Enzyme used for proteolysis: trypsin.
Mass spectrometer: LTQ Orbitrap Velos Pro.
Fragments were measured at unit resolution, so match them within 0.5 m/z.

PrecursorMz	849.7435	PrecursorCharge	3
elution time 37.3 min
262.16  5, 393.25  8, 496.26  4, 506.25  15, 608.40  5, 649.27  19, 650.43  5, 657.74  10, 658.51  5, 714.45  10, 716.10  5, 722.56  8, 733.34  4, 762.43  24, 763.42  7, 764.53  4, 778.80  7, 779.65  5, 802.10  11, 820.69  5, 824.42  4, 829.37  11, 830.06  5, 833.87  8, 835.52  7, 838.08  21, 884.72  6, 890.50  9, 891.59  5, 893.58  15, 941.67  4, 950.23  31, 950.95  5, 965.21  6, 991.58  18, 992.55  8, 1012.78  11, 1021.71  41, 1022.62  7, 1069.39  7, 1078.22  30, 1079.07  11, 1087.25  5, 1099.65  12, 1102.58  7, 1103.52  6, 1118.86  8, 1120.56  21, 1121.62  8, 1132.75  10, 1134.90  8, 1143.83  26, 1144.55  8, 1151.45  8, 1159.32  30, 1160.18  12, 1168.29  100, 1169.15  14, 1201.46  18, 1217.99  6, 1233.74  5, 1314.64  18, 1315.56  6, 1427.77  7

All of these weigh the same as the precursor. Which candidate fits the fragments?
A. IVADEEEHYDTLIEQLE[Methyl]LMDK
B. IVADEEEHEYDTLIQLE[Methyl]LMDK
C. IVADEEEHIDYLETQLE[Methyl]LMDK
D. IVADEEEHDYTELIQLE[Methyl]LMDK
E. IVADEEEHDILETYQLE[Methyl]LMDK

Option C, IVADEEEHIDYLETQLE[Methyl]LMDK. b and y ions matched to peaks: 18 for A, 19 for B, 26 for C, 18 for D and 18 for E.

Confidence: 0.90
Interpreted peaks: y19 2+ = 1168.29, b17 2+ = 1021.71, b16 2+ = 950.23, b18 2+ = 1078.22, b19 2+ = 1143.83, y6 = 762.43, y9 = 1120.56, y5 = 649.27, y8 = 991.58, b11 = 1314.64, b20 2+ = 1201.46, b15 2+ = 893.58, y4 = 506.25, b14 2+ = 829.37, b17-H2O 2+ = 1012.78, b12 2+ = 714.45, y18 2+ = 1132.75, b11 2+ = 657.74, y7 = 890.50, y3 = 393.25, b10 = 1151.45, y9 M+1 = 1121.62, y8 M+1 = 992.55, y6 M+1 = 763.42, b13 2+ = 778.80, y9-H2O = 1102.58, b12 = 1427.77, b11 M+1 = 1315.56, y10-H2O 2+ = 608.40, y5 M+1 = 650.43, y2 = 262.16, y7 M+1 = 891.59, y10 = 1233.74, y8 2+ = 496.26